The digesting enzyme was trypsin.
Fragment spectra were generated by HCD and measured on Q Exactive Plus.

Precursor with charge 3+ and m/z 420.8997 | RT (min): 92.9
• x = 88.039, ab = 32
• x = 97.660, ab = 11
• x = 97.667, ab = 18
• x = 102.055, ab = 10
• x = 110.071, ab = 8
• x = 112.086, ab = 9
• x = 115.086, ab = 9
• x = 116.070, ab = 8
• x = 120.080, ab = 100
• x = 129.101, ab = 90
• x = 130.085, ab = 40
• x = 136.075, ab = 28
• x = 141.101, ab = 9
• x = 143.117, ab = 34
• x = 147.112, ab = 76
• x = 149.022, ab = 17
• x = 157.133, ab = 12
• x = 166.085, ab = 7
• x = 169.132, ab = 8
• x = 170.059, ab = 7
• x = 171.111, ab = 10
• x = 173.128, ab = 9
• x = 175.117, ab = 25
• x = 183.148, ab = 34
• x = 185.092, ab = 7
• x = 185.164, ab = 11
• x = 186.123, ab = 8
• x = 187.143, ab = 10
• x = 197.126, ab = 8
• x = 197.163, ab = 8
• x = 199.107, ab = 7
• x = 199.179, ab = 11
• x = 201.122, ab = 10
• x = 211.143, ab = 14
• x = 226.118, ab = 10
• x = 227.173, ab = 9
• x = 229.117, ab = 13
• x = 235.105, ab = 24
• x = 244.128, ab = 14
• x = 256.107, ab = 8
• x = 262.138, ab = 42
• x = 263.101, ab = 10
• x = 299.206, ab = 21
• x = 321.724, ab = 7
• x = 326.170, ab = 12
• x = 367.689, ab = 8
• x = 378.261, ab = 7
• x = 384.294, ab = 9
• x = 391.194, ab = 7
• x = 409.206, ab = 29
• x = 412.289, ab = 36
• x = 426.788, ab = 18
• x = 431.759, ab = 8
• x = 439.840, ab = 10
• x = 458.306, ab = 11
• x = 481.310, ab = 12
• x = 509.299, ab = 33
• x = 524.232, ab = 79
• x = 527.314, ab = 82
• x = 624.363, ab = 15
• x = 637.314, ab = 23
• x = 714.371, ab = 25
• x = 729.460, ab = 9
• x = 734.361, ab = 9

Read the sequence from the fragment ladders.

A neutral mass of 1259.677 Da follows from the precursor at m/z 420.8997 with charge 3+.

y ladder (C-terminus first), start = water + proton (19.018):
y1 147.112: +128.094 = K
y2 262.138: +115.026 = D
y3 409.206: +147.068 = F
y4 524.232: +115.026 = maybe D
y5 637.314: +113.082 = L/I
y6 734.361: +97.047 = P
Final y -> MH+: 526.32 = residues not identified by this step

b-ion series, N-terminus onward, starting at 1.007 (a proton):
b2 186.123: +185.116 = perhaps G + K (order unknown)
b3 299.206: +113.083 = L/I
b4 412.289: +113.083 = L/I
b5 527.314: +115.025 = D
b6 624.363: +97.049 = P

Putting the steps together: [185.116]LLDPL[115.026]FDK. This is not a full sequence. Leu and Ile weigh the same, so both are written L.

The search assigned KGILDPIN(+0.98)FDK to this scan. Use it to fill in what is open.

The gap of 185.116 is KG, calculated 185.116.
The gap of 115.026 is N(+0.98), calculated 115.027.
Total: 1259.676 Da calculated, 1259.677 Da from the precursor.

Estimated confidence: confident
Peak labels: imm D at 88.039 | imm F at 120.080 | y(1)-18 at 129.101 | y(1)-17 at 130.085 | b(3)-18(2+) at 141.101 | int. GI-28 at 143.117 | y(1) at 147.112 | int. GI at 171.111 | int. PI-28 at 183.148 | b(2) at 186.123 | int. IL-28 at 199.179 | int. LD-28 at 201.122 | int. PI at 211.143 | int. IL at 227.173 | int. LD at 229.117 | int. N(+0.98)F-28 at 235.105 | y(2)-18 at 244.128 | y(2) at 262.138 | int. N(+0.98)F at 263.101 | b(3) at 299.206 | int. LDP at 326.170 | y(6)(2+) at 367.689 | a(4) at 384.294 | y(3)-18 at 391.194 | y(3) at 409.206 | b(4) at 412.289 | b(5)-18 at 509.299 | y(4) at 524.232 | b(5) at 527.314 | b(6) at 624.363 | y(5) at 637.314 | y(6) at 734.361